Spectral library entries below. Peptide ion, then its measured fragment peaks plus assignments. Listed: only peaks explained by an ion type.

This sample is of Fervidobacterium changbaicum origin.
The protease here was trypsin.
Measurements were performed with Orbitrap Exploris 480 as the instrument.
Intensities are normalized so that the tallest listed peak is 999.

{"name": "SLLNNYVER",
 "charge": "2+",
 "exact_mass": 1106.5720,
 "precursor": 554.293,
 "mzs": [136.076, 158.093, 173.128, 175.119, 183.113, 200.140, 201.123, 228.136, 263.139, 304.163, 403.227, 566.294, 680.335, 777.348, 794.380, 890.431, 907.460],
 "intensities": [312, 63, 999, 347, 85, 58, 621, 103, 46, 75, 135, 70, 199, 102, 642, 99, 430],
 "label": ["imm. Y", "y1-NH3", "a2", "y1", "b2-H2O", "int. LN-CO", "b2", "int. LN", "int. YV", "y2", "y3", "y4", "y5", "y6-NH3", "y6", "y7-NH3", "y7"]}
Certainty: 99%

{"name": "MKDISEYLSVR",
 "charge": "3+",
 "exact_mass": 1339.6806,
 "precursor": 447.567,
 "mzs": [136.075, 158.092, 175.118, 274.187, 361.218, 375.171, 474.302, 488.258, 637.365, 704.331, 748.393, 766.403, 867.393],
 "intensities": [999, 72, 320, 62, 820, 66, 574, 39, 249, 88, 48, 65, 48],
 "label": ["imm. Y", "y1-NH3", "y1", "y2", "y3", "b3", "y4", "b4", "y5", "b6", "y6-H2O", "y6", "b7"]}
Certainty: 99%

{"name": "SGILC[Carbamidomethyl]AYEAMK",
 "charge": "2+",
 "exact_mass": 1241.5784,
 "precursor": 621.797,
 "mzs": [129.102, 130.086, 133.043, 136.075, 145.060, 147.112, 258.144, 278.152, 345.158, 349.188, 364.150, 395.138, 435.184, 436.689, 478.233, 524.180, 641.295, 712.333, 872.363, 985.446],
 "intensities": [743, 326, 30, 70, 38, 999, 227, 49, 23, 71, 53, 38, 20, 20, 70, 24, 71, 185, 337, 241],
 "label": ["y1-H2O", "y1-NH3", "imm. C(cam)", "imm. Y", "b2", "y1", "b3", "y2", "int. LC[Carbamidomethyl]A", "y3", "int. AYE", "int. C[Carbamidomethyl]AY", "int. AYEA", "y7^2", "y4", "int. C[Carbamidomethyl]AYE", "y5", "y6", "y7", "y8"]}
Certainty: 99%